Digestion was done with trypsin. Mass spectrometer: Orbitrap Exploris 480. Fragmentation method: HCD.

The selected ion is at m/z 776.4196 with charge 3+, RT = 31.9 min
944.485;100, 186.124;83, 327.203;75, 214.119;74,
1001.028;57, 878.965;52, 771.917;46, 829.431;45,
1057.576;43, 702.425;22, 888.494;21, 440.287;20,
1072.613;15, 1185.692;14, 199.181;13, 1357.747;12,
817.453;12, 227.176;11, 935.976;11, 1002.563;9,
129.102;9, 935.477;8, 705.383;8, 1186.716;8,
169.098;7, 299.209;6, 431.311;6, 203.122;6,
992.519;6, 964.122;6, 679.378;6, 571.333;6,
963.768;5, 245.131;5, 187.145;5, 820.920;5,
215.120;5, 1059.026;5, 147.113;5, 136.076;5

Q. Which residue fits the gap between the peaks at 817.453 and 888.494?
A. Measured gap 71.041 versus residue mass 71.037: a match to alanine (A).

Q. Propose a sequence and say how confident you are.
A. NVLIMVDGQGDLALADAAERKK
ID confidence: confident, 99%

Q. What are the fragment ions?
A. 147.113 is y1, 431.311 is y3, 702.425 is y6, 817.453 is y7, 888.494 is y8, 1072.613 is y10, 1185.692 is y11, 1357.747 is y13, 679.378 is y13^2+, 771.917 is y15^2+, 829.431 is y16^2+, 878.965 is y17^2+, 944.485 is y18^2+, 1001.028 is y19^2+, 1057.576 is y20^2+, 705.383 is y20^3+, 214.119 is b2, 327.203 is b3, 440.287 is b4, 571.333 is b5, 129.102 is y1-H2O, 820.920 is y16-NH3^2+, 935.477 is y18-H2O^2+, 935.976 is y18-NH3^2+, 992.519 is y19-NH3^2+, 186.124 is a2, 299.209 is a3, 199.181 is internal LI-CO, 227.176 is internal LI, 245.131 is internal IM, 215.120 is b2 iso1